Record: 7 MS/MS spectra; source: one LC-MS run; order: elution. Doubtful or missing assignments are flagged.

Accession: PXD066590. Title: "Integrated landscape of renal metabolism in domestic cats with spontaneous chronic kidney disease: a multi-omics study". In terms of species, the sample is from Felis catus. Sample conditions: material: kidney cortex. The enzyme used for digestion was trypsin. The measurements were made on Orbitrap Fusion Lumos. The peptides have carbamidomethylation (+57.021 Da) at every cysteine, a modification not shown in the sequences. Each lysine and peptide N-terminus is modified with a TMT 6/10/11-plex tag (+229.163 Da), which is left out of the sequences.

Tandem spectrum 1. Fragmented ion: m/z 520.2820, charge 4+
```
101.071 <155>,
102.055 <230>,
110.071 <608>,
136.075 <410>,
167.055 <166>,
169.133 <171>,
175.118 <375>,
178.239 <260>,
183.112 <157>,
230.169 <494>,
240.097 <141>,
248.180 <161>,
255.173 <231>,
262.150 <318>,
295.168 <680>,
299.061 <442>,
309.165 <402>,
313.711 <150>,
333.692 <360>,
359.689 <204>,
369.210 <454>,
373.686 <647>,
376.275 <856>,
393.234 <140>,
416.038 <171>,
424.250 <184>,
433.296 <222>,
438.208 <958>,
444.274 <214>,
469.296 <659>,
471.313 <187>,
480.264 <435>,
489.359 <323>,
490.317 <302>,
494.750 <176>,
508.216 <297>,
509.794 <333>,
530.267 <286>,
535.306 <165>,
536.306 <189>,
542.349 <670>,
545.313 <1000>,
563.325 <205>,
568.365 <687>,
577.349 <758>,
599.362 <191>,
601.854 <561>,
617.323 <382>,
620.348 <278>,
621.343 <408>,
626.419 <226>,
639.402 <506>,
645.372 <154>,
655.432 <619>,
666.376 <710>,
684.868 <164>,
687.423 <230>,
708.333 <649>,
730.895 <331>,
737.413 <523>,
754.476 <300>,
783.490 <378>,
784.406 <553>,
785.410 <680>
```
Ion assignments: none made
Proposed peptides: none found

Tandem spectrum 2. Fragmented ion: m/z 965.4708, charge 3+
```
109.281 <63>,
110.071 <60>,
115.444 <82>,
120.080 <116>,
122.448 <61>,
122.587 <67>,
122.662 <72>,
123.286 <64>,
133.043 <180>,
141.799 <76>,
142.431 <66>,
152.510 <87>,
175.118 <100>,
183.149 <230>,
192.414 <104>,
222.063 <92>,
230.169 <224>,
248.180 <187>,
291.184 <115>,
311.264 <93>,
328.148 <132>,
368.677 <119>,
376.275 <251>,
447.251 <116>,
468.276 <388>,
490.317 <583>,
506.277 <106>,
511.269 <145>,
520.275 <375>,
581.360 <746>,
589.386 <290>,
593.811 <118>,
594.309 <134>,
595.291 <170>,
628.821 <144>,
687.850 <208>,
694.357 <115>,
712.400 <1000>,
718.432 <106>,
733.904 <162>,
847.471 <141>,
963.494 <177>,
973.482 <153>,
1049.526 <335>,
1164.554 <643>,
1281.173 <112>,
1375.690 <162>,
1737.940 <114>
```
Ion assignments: none made
Proposed peptides: no reliable match

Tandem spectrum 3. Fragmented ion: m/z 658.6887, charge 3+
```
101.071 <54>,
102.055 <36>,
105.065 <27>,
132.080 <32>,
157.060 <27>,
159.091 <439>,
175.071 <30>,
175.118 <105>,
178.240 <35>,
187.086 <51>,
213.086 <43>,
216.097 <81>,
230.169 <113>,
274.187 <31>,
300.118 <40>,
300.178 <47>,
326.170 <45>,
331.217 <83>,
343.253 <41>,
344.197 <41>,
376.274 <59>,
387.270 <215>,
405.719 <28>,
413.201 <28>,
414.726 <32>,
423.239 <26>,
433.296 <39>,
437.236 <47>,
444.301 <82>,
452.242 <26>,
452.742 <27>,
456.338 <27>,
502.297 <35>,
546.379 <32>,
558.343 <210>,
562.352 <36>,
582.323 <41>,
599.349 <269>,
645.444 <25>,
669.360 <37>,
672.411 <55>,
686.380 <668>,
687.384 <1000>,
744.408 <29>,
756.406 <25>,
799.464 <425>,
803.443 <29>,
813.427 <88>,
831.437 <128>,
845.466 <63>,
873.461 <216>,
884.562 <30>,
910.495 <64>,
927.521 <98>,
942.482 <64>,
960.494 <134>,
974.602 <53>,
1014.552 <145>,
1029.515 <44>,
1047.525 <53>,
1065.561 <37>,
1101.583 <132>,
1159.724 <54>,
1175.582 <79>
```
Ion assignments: none made
Proposed peptides: not identified

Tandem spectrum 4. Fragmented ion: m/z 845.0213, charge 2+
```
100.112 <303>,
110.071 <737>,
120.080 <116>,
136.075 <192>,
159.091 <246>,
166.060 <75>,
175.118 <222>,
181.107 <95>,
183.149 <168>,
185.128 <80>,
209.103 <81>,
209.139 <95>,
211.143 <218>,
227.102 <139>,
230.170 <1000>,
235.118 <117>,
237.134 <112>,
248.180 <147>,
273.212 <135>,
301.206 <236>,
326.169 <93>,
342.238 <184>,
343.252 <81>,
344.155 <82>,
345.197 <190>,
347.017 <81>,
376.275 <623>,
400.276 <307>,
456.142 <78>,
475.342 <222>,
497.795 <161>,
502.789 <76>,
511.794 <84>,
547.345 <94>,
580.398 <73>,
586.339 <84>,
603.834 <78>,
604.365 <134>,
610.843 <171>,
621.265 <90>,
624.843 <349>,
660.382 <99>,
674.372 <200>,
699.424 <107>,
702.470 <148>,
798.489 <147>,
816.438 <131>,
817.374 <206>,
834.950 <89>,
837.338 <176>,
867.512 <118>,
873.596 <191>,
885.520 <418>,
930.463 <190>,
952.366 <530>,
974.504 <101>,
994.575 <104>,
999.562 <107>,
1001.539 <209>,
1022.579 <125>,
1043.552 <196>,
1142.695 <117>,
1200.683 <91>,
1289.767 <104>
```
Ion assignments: none made
Proposed peptides: not identified

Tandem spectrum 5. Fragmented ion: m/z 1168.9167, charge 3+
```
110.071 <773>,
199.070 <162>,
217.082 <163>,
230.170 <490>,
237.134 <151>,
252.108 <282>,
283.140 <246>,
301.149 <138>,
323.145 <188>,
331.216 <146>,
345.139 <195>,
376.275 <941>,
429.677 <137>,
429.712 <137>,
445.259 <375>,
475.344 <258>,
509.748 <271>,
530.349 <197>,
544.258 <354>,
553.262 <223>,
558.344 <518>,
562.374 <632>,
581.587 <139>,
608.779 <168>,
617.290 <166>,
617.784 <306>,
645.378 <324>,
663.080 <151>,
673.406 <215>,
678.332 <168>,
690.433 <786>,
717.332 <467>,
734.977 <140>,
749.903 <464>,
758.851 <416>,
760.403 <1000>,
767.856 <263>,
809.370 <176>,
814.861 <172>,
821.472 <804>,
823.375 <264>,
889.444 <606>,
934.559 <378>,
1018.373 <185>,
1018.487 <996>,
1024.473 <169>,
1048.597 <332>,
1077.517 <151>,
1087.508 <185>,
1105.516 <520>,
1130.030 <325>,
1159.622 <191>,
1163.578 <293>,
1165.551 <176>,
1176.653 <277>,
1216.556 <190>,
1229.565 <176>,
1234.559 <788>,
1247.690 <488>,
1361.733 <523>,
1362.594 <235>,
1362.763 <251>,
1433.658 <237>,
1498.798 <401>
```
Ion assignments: none made
Proposed peptides: unassigned

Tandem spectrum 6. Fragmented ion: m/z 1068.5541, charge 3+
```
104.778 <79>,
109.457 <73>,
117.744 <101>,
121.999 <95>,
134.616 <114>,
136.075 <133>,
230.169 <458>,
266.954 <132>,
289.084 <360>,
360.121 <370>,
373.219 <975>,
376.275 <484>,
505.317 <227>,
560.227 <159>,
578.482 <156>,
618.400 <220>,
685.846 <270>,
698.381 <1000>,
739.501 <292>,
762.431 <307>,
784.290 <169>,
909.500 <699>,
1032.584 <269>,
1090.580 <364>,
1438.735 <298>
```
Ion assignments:
- y1+, 376.275
- y2+, 505.317
- y3+, 618.400
- y7+, 1090.580
- b4+, 762.431
- b5+, 909.500
- Imm-Y, 136.075
- tag ion, 230.169
Proposed peptides:
* IQQYFPSNYVEDISTVDVEELEK: strong
Theoretical neutral mass: 3202.6327 Da

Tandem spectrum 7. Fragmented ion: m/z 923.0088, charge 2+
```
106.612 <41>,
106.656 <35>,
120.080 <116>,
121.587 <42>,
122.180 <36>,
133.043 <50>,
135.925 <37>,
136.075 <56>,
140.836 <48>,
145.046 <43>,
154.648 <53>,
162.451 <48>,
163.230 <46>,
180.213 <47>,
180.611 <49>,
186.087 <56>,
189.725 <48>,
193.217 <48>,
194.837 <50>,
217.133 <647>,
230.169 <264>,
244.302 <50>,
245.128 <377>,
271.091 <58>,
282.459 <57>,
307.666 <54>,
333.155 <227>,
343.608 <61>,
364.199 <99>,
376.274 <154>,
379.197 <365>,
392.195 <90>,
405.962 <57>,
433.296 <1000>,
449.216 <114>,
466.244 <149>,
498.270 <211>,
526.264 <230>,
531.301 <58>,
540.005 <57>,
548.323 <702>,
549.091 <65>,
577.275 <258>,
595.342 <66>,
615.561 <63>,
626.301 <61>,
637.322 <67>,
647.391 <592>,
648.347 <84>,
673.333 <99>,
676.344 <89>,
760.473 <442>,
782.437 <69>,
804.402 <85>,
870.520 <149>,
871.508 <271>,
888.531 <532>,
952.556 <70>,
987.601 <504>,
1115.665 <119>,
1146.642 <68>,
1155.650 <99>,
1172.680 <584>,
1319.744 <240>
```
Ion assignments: none made
Proposed peptides: none found